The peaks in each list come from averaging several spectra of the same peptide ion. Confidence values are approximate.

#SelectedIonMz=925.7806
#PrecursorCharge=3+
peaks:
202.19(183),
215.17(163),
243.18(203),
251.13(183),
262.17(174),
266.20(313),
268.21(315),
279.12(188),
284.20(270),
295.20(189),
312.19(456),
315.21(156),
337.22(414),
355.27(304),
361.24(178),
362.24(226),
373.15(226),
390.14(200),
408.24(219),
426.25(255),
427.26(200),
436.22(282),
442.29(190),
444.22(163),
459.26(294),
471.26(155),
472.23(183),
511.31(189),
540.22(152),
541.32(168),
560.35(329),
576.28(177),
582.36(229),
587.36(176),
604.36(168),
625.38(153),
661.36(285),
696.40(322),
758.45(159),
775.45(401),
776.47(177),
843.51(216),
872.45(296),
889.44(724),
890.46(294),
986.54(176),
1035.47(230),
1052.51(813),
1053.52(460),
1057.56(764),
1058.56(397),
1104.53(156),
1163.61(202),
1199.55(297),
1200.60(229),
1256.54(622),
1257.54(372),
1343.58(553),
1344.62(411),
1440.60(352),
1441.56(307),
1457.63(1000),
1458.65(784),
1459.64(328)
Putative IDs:
#1 APVSVQNFVNYVNSGFYNNTTFHR [confident]
Modified residues: none
Chemical formula: C126H179N35O37
Explained intensity: 62%
Cleavages seen: 16 of 23
Order not shown by the fragments: A1-V3, V5-Q6, V9-V12, H23-R24
What each peak is: b3 (268.21), y2-NH3 (295.20), y2 (312.19), b4-H2O (337.22), b4 (355.27), a5 (426.25), b5-H2O or y7-H2O++ (436.22), y3-NH3 (442.29), y3 (459.26), y4 (560.35), b6 (582.36), y5 (661.36), b7 (696.40), y6-NH3 (758.45), y6 (775.45), y6 iso1 (776.47), b8 (843.51), y7-NH3 (872.45), y7 (889.44), y7 iso1 (890.46), y8-NH3 (1035.47), y8 (1052.51), y8 iso1 (1053.52), y9 (1199.55), y9 iso1 (1200.60), y10 (1256.54), y10 iso1 (1257.54), y11 (1343.58), y11 iso1 (1344.62), y12 (1457.63), y12 iso1 (1458.65)

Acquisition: Sample origin: Escherichia coli. For these spectra the fragmentation method was HCD. Expect fragment mass errors of up to 0.5 m/z.